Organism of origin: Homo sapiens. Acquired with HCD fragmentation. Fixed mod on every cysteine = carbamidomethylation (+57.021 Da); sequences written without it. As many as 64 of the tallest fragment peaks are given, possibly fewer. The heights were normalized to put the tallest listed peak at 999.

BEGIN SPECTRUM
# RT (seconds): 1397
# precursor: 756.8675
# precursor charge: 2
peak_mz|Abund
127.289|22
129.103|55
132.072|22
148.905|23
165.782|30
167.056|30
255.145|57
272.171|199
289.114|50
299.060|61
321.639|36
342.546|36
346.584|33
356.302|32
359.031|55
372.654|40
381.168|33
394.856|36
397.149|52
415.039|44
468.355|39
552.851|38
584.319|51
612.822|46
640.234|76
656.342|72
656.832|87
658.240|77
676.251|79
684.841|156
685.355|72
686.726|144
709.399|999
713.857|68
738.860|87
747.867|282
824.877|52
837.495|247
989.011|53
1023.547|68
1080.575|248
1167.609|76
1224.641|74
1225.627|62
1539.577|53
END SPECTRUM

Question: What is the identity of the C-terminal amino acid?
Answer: Arginine, R.

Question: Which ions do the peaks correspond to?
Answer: 272.171 y2, 709.399 y7, 837.495 y8, 1023.547 y10, 1080.575 y11, 1167.609 y12, 584.319 y12++, 1224.641 y13, 612.822 y13++, 656.342 y14++, 684.841 y15++, 289.114 b4, 676.251 b9, 255.145 y2-NH3, 658.240 b9-H2O, 747.867 prec-H2O++

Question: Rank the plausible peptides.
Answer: SGGSGSGGEKPSGPVPR
Confidence in the match: near certain, 99%

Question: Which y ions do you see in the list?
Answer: y2, y7, y8, y10, y11, y12, y13, y14 and y15.